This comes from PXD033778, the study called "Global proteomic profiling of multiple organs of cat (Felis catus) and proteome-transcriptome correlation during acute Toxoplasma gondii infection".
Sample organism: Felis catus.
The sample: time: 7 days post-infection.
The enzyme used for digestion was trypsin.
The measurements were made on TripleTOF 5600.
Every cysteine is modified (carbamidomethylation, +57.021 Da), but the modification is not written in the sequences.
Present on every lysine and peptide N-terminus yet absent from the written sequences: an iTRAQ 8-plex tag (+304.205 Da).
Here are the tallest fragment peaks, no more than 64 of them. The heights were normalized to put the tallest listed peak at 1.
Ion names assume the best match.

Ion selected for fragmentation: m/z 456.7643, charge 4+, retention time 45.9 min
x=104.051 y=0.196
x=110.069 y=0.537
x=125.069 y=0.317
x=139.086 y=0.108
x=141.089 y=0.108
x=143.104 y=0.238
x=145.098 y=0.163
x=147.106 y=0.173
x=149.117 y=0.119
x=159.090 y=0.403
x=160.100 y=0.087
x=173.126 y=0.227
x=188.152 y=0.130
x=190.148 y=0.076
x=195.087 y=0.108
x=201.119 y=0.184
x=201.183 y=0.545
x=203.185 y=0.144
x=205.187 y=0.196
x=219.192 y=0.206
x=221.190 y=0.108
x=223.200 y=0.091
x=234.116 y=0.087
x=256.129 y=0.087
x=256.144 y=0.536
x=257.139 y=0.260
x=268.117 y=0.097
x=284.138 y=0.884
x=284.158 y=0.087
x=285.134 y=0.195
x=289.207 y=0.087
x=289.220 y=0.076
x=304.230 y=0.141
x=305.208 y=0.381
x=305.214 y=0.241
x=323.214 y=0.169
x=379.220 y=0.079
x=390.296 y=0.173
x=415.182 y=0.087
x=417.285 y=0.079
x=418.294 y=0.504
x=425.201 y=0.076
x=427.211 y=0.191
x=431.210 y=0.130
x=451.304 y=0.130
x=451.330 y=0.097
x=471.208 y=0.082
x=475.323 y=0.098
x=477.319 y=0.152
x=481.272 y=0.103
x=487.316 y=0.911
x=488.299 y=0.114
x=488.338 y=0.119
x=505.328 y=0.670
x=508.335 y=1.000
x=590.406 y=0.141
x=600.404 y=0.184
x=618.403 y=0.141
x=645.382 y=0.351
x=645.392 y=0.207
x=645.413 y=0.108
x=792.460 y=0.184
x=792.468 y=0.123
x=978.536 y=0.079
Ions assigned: {"y2+ +GK": 508.335, "y3+ +H": 645.392, "y4+ +F": 792.468, "y5+ +W": 978.536, "b1+ +L": 418.294, "b2+ +S": 505.328, "b3+ +L": 618.403, "b2-H2O+": 487.316, "b3-H2O+": 600.404, "a1+": 390.296, "a3+": 590.406, "internal WFH": 471.208, "imm. M": 104.051, "imm. H": 110.069, "imm. W": 159.090, "whole tag": 305.208}
Call: LSLMPWFHGK
P(correct): 99%
Modifications: only the fixed ones | Chemical formula: C73[13C]14H134N20[15N]2O18S | Theoretical neutral mass: 1823.0378 Da | Precursor mass error: -5.3 ppm | Explained intensity: 41% | Bond coverage: 7 of 9 | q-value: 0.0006